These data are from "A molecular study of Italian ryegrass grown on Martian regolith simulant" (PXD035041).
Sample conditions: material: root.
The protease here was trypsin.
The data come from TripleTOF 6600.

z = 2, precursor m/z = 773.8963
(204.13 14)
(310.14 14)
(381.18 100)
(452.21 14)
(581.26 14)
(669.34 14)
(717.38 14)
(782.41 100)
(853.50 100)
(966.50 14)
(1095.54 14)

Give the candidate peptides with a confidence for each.
[Gln->pyro-Glu]-QPTAAELALAEHQGK (99%)

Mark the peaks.
y2: 204.13
b3: 310.14
b4: 381.18
b5: 452.21
b6: 581.26
y6: 669.34
y7: 782.41
y9: 966.50
y10: 1095.54

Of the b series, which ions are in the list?
b3, b4, b5 and b6.